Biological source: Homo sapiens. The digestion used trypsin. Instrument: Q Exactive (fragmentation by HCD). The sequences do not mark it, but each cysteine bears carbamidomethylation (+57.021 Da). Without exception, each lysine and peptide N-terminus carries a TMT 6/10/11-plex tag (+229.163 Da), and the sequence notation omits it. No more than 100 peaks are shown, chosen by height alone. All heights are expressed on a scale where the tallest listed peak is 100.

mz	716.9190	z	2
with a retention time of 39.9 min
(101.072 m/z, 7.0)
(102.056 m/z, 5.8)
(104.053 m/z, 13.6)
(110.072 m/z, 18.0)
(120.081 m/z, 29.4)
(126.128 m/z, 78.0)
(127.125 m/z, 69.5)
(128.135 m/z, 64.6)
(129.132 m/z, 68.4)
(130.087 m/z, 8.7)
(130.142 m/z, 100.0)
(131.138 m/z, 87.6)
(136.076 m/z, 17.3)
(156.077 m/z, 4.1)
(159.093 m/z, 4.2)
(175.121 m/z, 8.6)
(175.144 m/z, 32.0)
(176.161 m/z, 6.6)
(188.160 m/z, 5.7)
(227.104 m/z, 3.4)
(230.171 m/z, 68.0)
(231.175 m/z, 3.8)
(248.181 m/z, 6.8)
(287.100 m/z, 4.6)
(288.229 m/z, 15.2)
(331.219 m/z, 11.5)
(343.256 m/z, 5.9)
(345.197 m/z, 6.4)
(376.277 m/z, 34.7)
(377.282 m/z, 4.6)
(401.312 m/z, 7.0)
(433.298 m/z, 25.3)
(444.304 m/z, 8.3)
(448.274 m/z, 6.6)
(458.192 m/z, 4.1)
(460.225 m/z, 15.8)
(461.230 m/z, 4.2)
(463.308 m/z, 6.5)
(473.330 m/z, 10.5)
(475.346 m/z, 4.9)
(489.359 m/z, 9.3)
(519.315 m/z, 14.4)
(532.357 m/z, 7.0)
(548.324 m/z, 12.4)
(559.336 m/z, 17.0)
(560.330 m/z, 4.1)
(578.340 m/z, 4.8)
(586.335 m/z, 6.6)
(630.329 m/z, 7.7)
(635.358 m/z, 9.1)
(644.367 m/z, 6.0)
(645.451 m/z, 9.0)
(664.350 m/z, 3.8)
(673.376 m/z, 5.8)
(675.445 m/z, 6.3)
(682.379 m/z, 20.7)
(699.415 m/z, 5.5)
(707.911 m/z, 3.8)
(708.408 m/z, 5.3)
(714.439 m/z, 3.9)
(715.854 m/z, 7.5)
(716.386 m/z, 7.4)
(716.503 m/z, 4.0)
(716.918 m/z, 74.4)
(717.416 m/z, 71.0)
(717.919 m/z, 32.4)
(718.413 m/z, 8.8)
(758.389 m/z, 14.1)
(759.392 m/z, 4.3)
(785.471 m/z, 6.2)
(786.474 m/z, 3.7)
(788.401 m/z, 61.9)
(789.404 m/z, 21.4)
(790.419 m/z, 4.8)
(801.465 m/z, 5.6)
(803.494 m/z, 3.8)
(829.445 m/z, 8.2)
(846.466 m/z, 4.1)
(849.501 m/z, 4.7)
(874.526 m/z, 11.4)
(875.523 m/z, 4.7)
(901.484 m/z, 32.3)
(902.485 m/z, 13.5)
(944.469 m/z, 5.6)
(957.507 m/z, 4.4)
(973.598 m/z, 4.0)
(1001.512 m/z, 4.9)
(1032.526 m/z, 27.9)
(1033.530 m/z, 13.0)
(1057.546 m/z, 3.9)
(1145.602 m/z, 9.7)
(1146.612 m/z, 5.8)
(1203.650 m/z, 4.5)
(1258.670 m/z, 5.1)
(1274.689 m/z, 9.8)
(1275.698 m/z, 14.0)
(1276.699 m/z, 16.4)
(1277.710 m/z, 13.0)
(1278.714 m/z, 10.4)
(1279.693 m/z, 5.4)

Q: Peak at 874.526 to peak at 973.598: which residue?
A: It works out to 99.072, which fits valine (V) (residue mass 99.068).

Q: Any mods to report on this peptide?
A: No, none.

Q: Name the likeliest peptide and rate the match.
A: DDVAQWLK
Confidence: 99%

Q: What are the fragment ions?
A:
- imm(Q), 101.07
- reporter, 126.13
- reporter, 127.13
- reporter, 128.14
- reporter, 129.13
- reporter, 130.14
- reporter, 131.14
- imm(W), 159.09
- intact tag, 230.17
- intact tag isotope, 231.18
- b1, 345.20
- y1, 376.28
- y1 isotope, 377.28
- b2, 460.23
- b2 isotope, 461.23
- y2, 489.36
- b4, 630.33
- y3, 675.45
- precursor-18^2+, 707.91
- precursor-17^2+, 708.41
- precursor^2+, 716.92
- precursor^2+ isotope, 717.42
- precursor^2+ 2nd isotope, 717.92
- b5, 758.39
- b5 isotope, 759.39
- y4, 803.49
- y5, 874.53
- y5 isotope, 875.52
- b6, 944.47
- y6, 973.60
- b7, 1057.55

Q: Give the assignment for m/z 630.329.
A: m/z 630.329 is labelled b4, which refers to the first 4 residues (DDVA), charge 1+.